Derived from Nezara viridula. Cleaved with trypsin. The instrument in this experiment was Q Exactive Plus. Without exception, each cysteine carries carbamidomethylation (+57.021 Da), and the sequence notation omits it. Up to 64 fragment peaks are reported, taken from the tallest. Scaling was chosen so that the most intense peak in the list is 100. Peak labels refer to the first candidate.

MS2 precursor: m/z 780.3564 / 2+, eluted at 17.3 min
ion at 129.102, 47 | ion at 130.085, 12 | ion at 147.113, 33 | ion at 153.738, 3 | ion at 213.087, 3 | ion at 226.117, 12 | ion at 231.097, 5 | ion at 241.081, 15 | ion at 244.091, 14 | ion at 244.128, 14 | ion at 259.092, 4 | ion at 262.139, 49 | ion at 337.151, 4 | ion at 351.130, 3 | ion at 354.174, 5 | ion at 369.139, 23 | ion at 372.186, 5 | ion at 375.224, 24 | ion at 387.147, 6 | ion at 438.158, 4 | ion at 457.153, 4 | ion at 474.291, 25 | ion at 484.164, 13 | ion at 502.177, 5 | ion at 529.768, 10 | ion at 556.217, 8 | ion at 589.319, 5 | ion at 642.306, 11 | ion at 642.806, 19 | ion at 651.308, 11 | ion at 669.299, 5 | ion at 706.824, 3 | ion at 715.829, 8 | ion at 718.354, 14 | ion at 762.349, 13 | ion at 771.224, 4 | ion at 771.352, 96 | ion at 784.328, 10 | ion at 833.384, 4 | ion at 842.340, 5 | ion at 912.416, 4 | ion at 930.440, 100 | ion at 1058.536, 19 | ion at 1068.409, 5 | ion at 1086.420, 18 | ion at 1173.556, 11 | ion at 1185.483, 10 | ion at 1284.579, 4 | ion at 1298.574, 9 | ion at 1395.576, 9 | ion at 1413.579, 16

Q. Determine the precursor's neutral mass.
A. M = (m/z − 1.00728) × 2 = 1558.698 Da.

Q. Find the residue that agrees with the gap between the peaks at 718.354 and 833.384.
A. The interval measures 115.030 and matches aspartate (D), residue mass 115.027.

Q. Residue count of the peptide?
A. A total of 13 residues.

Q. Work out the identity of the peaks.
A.
- 147.113: y1 +K
- 262.139: y2 +D
- 375.224: y3 +L
- 474.291: y4 +V
- 589.319: y5 +D
- 718.354: y6 +E
- 833.384: y7 +D
- 930.440: y8 +P
- 1058.536: y9 +K
- 529.768: y9 2+
- 1173.556: y10 +D
- 651.308: y11 2+ +Q
- 715.829: y12 2+ +E
- 259.092: b2 +EE
- 387.147: b3 +Q
- 502.177: b4 +D
- 842.340: b7 +KPD
- 1086.420: b9 +ED
- 1185.483: b10 +V
- 1298.574: b11 +L
- 1413.579: b12 +D
- 129.102: y1-H2O
- 130.085: y1-NH3
- 244.128: y2-H2O
- 912.416: y8-H2O
- 1284.579: y11-NH3
- 642.306: y11-H2O 2+
- 642.806: y11-NH3 2+
- 706.824: y12-H2O 2+
- 241.081: b2-H2O
- 369.139: b3-H2O
- 484.164: b4-H2O
- 1068.409: b9-H2O
- 1395.576: b12-H2O
- 231.097: a2
- 771.352: p-H2O 2+
- 213.087: PD internal
- 244.091: QD internal
- 372.186: QDK internal
- 457.153: PDED internal

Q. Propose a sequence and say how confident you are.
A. EEQDKPDEDVLDK
Confidence: near certain, 99%

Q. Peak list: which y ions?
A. y1, y2, y3, y4, y5, y6, y7, y8, y9, y10, y11 and y12.

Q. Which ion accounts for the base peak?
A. At m/z 930.440: y8, corresponding to the last 8 residues (PDEDVLDK), charge 1+.

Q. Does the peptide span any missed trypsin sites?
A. Zero missed sites.

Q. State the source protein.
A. Eukaryotic translation initiation factor 3 subunit G (NEZAVI_LOCUS10657, A0A9P0HGR2), residues 104 to 116.